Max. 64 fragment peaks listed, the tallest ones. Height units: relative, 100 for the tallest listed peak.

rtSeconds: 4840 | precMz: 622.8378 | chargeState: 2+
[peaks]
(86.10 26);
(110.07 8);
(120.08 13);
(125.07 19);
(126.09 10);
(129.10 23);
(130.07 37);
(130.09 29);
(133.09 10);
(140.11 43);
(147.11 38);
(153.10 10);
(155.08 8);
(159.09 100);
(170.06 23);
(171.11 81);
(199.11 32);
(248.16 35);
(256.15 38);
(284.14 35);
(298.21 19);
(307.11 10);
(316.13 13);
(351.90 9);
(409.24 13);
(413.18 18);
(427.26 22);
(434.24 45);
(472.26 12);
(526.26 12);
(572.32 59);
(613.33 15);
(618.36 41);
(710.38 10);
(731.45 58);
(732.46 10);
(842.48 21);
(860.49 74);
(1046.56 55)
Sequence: TPWELK(+56.03)WTK
Match probability: 0.90
Other possibilities: -
Chemical formula: C61H89N13O15 | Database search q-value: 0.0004 | Precursor neutral mass: 1243.661 Da | Stretches of unproven order: none
Marked peaks: 86.10: Imm-L/I | 129.10: y1-H2O | 130.09: y1-NH3 | 147.11: y1 | 159.09: Imm-W | 171.11: a2 | 199.11: b2 | 248.16: y2 | 256.15: internal PW-CO | 284.14: internal PW | 298.21: internal LK(+56.03) | 316.13: internal WE | 409.24: internal ELK(+56.03)-H2O | 413.18: internal PWE | 427.26: internal ELK(+56.03) | 434.24: y3 | 472.26: internal K(+56.03)WT | 572.32: y8++ | 613.33: internal WELK(+56.03) | 618.36: y4 | 710.38: internal PWELK(+56.03) | 731.45: y5 | 842.48: y6-H2O | 860.49: y6 | 1046.56: y7

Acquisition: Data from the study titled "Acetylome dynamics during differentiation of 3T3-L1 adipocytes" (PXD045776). The biological source of the sample is Mus musculus. The digesting enzyme was trypsin. Data acquired on Q Exactive HF.